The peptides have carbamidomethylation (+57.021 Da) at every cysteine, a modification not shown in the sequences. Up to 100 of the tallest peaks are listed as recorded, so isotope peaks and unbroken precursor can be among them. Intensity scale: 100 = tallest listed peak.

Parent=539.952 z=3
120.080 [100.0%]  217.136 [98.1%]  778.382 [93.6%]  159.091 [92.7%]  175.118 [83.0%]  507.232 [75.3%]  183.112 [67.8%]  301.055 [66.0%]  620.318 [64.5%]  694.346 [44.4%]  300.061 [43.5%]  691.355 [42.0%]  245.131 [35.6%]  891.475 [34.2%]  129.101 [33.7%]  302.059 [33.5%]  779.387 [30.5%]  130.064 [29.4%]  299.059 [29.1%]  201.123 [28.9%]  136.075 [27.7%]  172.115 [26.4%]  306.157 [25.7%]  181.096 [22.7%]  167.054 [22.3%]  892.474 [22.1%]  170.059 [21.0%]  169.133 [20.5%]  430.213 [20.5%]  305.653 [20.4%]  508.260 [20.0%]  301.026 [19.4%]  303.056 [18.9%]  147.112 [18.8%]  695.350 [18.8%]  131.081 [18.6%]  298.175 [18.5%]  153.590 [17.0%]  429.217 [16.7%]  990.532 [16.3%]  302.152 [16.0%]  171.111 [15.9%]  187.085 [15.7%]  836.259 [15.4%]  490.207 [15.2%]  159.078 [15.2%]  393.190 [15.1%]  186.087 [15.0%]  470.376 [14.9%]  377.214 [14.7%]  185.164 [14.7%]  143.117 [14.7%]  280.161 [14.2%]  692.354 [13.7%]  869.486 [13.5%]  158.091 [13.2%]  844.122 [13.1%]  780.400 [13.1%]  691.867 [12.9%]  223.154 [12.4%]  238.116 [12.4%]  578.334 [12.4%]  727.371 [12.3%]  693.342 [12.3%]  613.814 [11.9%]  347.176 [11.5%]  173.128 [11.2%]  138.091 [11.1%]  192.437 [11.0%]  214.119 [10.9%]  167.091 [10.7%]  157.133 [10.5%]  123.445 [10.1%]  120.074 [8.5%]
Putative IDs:
  MIGQPTVLSAINSMR	0.99
Monoisotopic mass: 1616.8378 Da
Backbone bonds with an ion: 12 of 14
Taxon: Nitrospira moscoviensis
Measured neutral mass: 1616.834 Da
Stretches of unproven order: M1-I2, P5-T6
Peaks accounted for: 158.091 y1-NH3, 175.118 y1, 217.136 a2, 245.131 b2, 298.175 int PTV, 302.152 b3, 306.157 y2, 393.190 y3, 430.213 b4, 490.207 y4-NH3, 507.232 y4, 620.318 y5, 691.355 y6, 692.354 y6 M+1, 727.371 b7, 778.382 y7, 779.387 y7 M+1, 891.475 y8, 892.474 y8 M+1, 990.532 y9

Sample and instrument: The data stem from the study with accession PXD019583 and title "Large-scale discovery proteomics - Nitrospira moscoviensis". Taxonomy: Nitrospira moscoviensis. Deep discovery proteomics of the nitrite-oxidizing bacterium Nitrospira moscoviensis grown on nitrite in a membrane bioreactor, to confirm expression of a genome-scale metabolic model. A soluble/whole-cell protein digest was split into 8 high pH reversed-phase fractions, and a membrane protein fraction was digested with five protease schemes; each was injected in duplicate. Experimental condition: run type: fraction series; strain: M-1; genome: NZ_CP011801.1; material: cells; medium: NOB mineral salts medium with nitrite; setting: membrane bioreactor, steady state; extract: soluble protein fraction, high pH reversed-phase fractionated; fraction: high pH fraction 8. Digestion protease: trypsin. Run on Q Exactive.